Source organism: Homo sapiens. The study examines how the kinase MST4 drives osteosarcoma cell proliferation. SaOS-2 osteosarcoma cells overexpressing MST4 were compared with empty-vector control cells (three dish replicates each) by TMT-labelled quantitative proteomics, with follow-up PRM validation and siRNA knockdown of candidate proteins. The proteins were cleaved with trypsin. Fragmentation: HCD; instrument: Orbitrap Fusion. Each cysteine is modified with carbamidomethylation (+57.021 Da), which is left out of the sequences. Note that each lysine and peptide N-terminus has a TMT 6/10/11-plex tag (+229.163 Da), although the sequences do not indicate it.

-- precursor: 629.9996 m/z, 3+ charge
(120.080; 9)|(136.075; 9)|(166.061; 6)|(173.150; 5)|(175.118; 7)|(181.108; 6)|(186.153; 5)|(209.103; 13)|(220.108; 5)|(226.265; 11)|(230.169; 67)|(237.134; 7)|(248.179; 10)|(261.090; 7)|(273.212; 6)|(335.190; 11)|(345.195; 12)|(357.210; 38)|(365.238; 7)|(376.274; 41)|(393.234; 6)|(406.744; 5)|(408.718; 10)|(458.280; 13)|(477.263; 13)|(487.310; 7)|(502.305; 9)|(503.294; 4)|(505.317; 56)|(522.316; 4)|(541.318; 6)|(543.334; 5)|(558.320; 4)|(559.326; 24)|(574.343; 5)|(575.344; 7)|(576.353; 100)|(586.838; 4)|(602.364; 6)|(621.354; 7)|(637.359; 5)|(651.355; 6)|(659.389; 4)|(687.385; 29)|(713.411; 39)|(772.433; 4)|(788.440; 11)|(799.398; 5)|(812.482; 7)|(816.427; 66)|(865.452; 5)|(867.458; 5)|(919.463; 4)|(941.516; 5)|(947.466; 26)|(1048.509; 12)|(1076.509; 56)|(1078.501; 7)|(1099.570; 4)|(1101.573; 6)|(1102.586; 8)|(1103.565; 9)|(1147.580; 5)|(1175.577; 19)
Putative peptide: DLTQEMEVHAEK (very strong, 99%)
Modifications: only the fixed ones; Chemical formula: C75[13C]8H136N18[15N]2O27S; Precursor error: -2.3 ppm; Explained intensity: 73%; Backbone bonds with an ion: 11 of 11; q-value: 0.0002; Source protein: Utrophin (UTRN, P46939); Protein positions: 2124-2135; Neutral mass: 1886.977 Da; Order not shown by the fragments: none
Fragment matches:
m/z 181.11: HA-CO internal
m/z 209.10: HA internal
m/z 230.17: tag ion
m/z 237.13: VH internal
m/z 261.09: EM internal
m/z 345.20: b1
m/z 357.21: y4²⁺
m/z 376.27: y1
m/z 406.74: y5²⁺
m/z 458.28: b2
m/z 487.31: y2-H2O
m/z 505.32: y2
m/z 541.32: b3-H2O
m/z 559.33: b3
m/z 576.35: y3
m/z 659.39: a4
m/z 687.39: b4
m/z 713.41: y4
m/z 799.40: b5-NH3
m/z 812.48: y5
m/z 816.43: b5
m/z 941.52: y6
m/z 947.47: b6
m/z 1048.51: a7
m/z 1076.51: b7
m/z 1147.58: a8
m/z 1175.58: b8